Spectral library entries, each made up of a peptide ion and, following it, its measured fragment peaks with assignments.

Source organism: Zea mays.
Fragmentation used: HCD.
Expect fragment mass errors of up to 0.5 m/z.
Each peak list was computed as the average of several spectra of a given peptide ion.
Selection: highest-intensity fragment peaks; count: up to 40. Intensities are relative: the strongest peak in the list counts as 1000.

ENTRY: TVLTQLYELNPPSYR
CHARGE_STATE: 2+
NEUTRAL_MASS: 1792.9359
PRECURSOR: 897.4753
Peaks
187.16 : 57
242.23 : 69
325.24 : 139
338.25 : 72 [y2]
424.27 : 58
425.30 : 107 [y3]
505.37 : 46 [y4-NH3]
508.35 : 64
522.37 : 181 [y4]
526.37 : 70 [b5-NH3]
543.42 : 84 [b5]
601.42 : 105 [y5-H2O]
602.41 : 259 [y5-NH3]
638.52 : 130 [b6-H2O]
639.47 : 67
656.50 : 103 [b6]
716.47 : 93 [y6-NH3]
733.48 : 561 [y6]
734.50 : 227 [y6 M+1]
735.50 : 43
802.59 : 42 [b7-NH3]
819.61 : 41 [b7]
846.58 : 417 [y7]
847.57 : 199 [y7 M+1]
975.59 : 523 [y8]
976.58 : 256 [y8 M+1]
1138.66 : 1000 [y9]
1139.64 : 633 [y9 M+1]
1140.64 : 179
1251.74 : 537 [y10]
1252.73 : 366 [y10 M+1]
1253.73 : 102
1379.82 : 249 [y11]
1380.84 : 152 [y11 M+1]
1381.82 : 65
1480.87 : 186 [y12]
1481.88 : 186 [y12 M+1]
1482.84 : 57
1593.97 : 73 [y13]
1595.03 : 64 [y13 M+1]
ID confidence: 99%

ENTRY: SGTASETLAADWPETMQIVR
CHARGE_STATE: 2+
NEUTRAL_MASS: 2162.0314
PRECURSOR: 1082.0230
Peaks
135.99 : 94
175.16 : 146 [y1]
200.20 : 97
201.19 : 84
228.17 : 135 [b3-H2O]
299.17 : 95 [b4-H2O]
300.27 : 77
413.31 : 89
450.42 : 81
497.32 : 105 [y4-H2O]
498.42 : 82
515.33 : 170 [y4 or b6-H2O]
571.40 : 87
580.29 : 91
598.41 : 128
616.35 : 129 [b7-H2O]
646.56 : 80 [y5]
711.46 : 120
729.42 : 145 [b8-H2O]
747.52 : 180 [y6 or b8]
775.50 : 225
776.47 : 123
800.53 : 96 [b9-H2O]
890.64 : 87
973.60 : 1000 [y8]
974.59 : 258 [y8 M+1]
1157.68 : 123
1158.63 : 137
1159.65 : 912 [y9]
1160.65 : 299 [y9 M+1]
1274.69 : 440 [y10]
1275.68 : 183 [y10 M+1]
1321.71 : 85
1345.73 : 587 [y11]
1346.72 : 220 [y11 M+1]
1416.79 : 648 [y12]
1417.83 : 265 [y12 M+1]
1529.86 : 215 [y13]
1530.89 : 86 [y13 M+1]
1630.90 : 132 [y14]
ID confidence: 99%

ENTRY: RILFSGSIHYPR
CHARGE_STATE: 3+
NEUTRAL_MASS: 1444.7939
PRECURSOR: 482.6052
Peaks
129.36 : 413
135.99 : 922
137.03 : 194
147.25 : 214
155.05 : 235
173.12 : 478
175.17 : 574 [y1]
183.11 : 168
187.17 : 174
199.21 : 160
201.15 : 336
244.18 : 218
245.06 : 250
272.24 : 442 [y2]
274.21 : 164
286.74 : 582 [y4++]
301.18 : 405
383.41 : 291 [b3]
391.29 : 741
435.36 : 711 [y3]
504.37 : 169
530.47 : 209 [b4]
572.35 : 1000 [y4]
573.34 : 177 [y4 M+1]
601.43 : 849
606.46 : 311
607.46 : 158
632.49 : 213
674.49 : 274 [b6]
685.45 : 190 [y5]
719.56 : 451
733.55 : 285
743.62 : 220
761.49 : 534 [b7]
762.44 : 214 [b7 M+1]
764.53 : 583
829.56 : 194 [y7]
846.63 : 501
847.56 : 187
874.61 : 328 [b8]
ID confidence: 99%